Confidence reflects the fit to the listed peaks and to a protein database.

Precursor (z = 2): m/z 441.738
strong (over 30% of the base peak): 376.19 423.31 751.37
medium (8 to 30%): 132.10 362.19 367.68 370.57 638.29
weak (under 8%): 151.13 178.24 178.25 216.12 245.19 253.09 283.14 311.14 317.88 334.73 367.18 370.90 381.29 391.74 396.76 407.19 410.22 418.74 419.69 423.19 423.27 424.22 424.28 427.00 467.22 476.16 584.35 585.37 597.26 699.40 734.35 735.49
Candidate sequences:
* DHTLGNII	near certain
Calculated mass: 881.4607 Da; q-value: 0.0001; Precursor neutral mass: 881.461 Da
Annotated peaks:
| m/z | ion |
|---|---|
| 132.10 | y1 |
| 245.19 | y2 |
| 253.09 | b2 |
| 467.22 | b4 |
| 638.29 | b6 |
| 751.37 | b7 |
| 376.19 | b7++ |
| 734.35 | b7-NH3 |
| 367.18 | b7-H2O++ |
| 367.68 | b7-NH3++ |

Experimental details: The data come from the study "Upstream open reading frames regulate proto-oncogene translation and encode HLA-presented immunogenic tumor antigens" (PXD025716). The sample originates from Homo sapiens. Experimental condition: material: CD34-enriched hematopoietic progenitor cells from mobilized blood; clinical group: benign (no hematological malignancy); extract: HLA class I peptides (W6/32 immunoaffinity); method: nano-LC-MS/MS, Orbitrap Fusion Lumos, CID, positive. The workflow contained no protease digestion step. The fragmentation method was CID.